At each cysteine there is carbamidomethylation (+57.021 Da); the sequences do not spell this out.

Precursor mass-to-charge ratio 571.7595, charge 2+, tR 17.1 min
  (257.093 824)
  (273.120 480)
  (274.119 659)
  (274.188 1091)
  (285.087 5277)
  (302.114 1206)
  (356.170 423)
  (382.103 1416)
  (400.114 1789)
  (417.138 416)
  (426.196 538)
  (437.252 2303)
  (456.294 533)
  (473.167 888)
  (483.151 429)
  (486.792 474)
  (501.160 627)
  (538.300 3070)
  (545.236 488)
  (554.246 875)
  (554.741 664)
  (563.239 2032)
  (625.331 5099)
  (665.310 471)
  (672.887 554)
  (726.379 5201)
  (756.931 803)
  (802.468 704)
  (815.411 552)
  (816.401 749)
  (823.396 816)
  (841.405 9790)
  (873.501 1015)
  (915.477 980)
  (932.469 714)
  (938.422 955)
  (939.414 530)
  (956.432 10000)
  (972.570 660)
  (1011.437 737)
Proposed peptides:
  WDDTSTYVR: firm
PTMs: none | Chemical formula: C50H71N13O18 | Theoretical neutral mass: 1141.5040 Da | Precursor mass error: +0.4 ppm | Protein match: Aconitate hydratase (acnA, Q1DCK3) | Residues: 650-658 | Termini: one end was not made by the enzyme | Order not shown by the fragments: V8-R9
Peak labels: 274.188 is y2; 437.252 is y3; 538.300 is y4; 625.331 is y5; 726.379 is y6; 841.405 is y7; 956.432 is y8; 302.114 is b2; 417.138 is b3; 823.396 is y7-H2O; 938.422 is y8-H2O; 939.414 is y8-NH3; 274.119 is a2

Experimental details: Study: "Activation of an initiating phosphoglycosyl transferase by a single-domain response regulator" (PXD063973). Organism of origin: Myxococcus xanthus DK 1622. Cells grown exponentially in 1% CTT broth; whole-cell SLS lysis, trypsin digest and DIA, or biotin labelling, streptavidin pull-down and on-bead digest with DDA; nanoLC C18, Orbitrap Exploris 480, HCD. Conditions of this sample: strain: DK1622 background; material: cells. Peptides were generated by digestion with trypsin. Instrument: Orbitrap Exploris 480 (fragmentation by HCD).